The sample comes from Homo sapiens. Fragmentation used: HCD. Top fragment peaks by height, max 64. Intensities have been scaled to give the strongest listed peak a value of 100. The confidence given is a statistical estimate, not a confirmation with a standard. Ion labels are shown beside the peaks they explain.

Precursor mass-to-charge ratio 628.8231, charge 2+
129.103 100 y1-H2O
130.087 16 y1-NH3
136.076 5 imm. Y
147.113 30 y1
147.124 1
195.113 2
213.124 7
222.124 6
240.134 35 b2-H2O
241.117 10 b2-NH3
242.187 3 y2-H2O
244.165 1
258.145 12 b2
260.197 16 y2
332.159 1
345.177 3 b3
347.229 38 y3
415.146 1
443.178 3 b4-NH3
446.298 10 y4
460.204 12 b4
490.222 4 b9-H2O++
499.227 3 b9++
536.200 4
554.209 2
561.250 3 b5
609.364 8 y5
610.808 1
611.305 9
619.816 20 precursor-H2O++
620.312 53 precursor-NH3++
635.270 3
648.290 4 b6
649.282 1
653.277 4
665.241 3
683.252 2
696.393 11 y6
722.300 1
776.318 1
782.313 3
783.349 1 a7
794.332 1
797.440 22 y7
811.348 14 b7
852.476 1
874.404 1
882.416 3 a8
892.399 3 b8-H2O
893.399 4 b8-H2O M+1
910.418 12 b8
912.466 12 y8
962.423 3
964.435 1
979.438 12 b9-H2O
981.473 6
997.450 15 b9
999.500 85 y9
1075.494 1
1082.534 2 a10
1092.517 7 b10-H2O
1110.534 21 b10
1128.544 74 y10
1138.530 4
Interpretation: KESDTSYVSLK
Certainty: 0.99
Could also be: n/a
Calculated monoisotopic mass: 1255.6296 Da | Bonds covered: 10 of 10 | Protein match: C-reactive protein (CRP, P02741) | Location: 31-41 | Observed mass: 1255.632 Da | Order not fixed by the main ion series: none